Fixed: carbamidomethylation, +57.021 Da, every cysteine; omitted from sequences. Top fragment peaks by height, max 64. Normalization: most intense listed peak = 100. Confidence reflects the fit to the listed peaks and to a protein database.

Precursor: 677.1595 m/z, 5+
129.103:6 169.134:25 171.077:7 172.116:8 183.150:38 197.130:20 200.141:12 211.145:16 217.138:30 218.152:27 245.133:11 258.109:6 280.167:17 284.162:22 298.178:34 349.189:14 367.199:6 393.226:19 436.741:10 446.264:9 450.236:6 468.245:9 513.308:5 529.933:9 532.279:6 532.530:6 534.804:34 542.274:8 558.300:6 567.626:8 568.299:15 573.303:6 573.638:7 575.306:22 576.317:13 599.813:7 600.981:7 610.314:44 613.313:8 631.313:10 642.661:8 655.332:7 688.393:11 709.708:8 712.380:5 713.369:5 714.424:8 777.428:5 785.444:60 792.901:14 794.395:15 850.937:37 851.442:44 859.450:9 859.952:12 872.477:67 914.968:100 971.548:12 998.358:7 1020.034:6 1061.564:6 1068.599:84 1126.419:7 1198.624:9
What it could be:
* MLSAHTGHLLHPEYLQPLSSTPVSPIELDAK (prob. 99%)
Elemental formula: C152H241N39O46S | Calculated mass: 3380.7439 Da | Error: +5.1 ppm | Bonds covered: 16 of 30 | Protein: Zinc finger protein 703 (ZNF703, Q9H7S9) | Protein's organism: Homo sapiens | Neutral mass: 3380.761 Da | Stretches of unproven order: M1-L2, S3-L10, P12-Y14, S19-T21, L28-D29, A30-K31
Explained peaks: 218.152 y2+, 446.264 y4+, 575.306 y5+, 688.393 y6+, 785.444 y7+, 393.226 y7++, 872.477 y8+, 436.741 y8++, 971.548 y9+, 1068.599 y10+, 534.804 y10++, 777.428 y15++, 245.133 b2+, 1061.564 b10+, 1198.624 b11+, 599.813 b11++, 794.395 b14++, 529.933 b14+++, 850.937 b15++, 567.626 b15+++, 914.968 b16++, 610.314 b16+++, 642.661 b17+++, 1020.034 b18++, 129.103 y1-H2O+, 200.141 y2-H2O+, 576.317 y11-H2O++, 217.138 a2+, 169.134 int PV-CO, 183.150 int PL-CO, 197.130 int PV, 211.145 int PL, 280.167 int PLS-H2O, 284.162 int PVS, 298.178 int PLS, 568.299 int PIELD, 631.313 int PEYLQ, 851.442 b15++ isotope

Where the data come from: Sample origin: Homo sapiens. Digest: trypsin. MS2 fragmentation method: HCD.